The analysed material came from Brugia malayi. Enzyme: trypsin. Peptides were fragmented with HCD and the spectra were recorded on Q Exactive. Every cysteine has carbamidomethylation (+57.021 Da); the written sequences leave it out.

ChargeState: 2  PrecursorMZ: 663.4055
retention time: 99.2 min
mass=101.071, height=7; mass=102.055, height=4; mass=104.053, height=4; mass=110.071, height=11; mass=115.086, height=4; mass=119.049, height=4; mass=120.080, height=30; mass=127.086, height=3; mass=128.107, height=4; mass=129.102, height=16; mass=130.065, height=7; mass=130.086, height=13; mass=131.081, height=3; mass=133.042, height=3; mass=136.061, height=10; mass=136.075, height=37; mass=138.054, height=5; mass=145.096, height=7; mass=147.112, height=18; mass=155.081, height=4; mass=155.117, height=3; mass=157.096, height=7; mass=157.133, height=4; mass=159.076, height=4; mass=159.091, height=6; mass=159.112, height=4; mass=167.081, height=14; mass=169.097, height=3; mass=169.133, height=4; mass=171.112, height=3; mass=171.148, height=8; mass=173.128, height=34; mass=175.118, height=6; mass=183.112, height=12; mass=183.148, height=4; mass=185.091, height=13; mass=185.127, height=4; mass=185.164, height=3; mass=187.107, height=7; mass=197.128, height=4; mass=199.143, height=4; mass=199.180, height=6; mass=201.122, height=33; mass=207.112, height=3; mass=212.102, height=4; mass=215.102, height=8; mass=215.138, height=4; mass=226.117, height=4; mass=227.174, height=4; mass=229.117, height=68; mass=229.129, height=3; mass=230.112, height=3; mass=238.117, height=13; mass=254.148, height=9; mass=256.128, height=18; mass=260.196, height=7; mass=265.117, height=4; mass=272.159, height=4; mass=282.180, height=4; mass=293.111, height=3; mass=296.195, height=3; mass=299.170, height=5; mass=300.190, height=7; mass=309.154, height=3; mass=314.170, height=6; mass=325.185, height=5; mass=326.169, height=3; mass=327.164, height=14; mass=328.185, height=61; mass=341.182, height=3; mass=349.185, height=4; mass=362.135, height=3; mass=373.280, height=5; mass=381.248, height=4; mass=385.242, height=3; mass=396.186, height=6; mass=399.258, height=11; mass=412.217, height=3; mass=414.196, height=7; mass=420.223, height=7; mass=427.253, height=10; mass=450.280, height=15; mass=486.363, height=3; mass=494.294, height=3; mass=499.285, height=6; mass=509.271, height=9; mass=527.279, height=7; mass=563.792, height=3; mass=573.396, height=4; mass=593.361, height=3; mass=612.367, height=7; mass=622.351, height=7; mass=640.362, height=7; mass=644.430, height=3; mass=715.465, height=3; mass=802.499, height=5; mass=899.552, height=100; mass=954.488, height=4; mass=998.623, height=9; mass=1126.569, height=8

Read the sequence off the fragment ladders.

For the precursor at m/z 663.4055 in charge state 2+, the neutral mass is 1324.796 Da.

y ladder as read from the C-terminus, with water plus a proton (19.018) as the base:
y1 147.112: +128.094 = K
y2 260.196: +113.084 = L/I
y3 373.280: +113.084 = L/I
y4 486.363: +113.083 = L/I
y5 573.396: +87.033 = S
y6 644.430: +71.034 = A
y7 715.465: +71.035 = A
y8 802.499: +87.034 = S
y9 899.552: +97.053 = P
y10 998.623: +99.071 = V
Last y ion to whole peptide (MH+): 327.18 = an unresolved gap

Beginning at a proton (1.007), read the b ions from the N-terminus:
b2 229.117: +228.110 = a gap consistent with D + L/I, or E + V, or M + P
b3 328.185: +99.068 = V
b4 427.253: +99.068 = V

Together the steps give (228.110 Da)VVPSAASLLLK, with each open stretch written as its mass. Read L as L or I.

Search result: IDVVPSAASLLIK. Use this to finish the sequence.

ID weighs 228.111, for the gap of 228.110.
Total: 1324.797 Da calculated, 1324.796 Da from the precursor.

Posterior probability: 0.99
Fragment ions:
ion	m/z
y(1)-H2O	129.102
y(1)-NH3	130.086
y(1)	147.112
a(2)	201.122
internal SAA-H2O	212.102
b(2)	229.117
internal SAA	230.112
internal PSA-H2O	238.117
internal ASL-H2O	254.148
internal PSA	256.128
y(2)	260.196
internal ASL	272.159
internal VVP	296.195
a(3)	300.190
internal DVV	314.170
internal PSAA	327.164
b(3)	328.185
y(3)	373.280
internal ASLL	385.242
a(4)	399.258
internal PSAAS	414.196
b(4)	427.253
y(9)²⁺	450.280
y(4)	486.363
internal PSAASL	527.279
y(5)	573.396
y(6)	644.430
y(7)	715.465
y(8)	802.499
y(9)	899.552
y(10)	998.623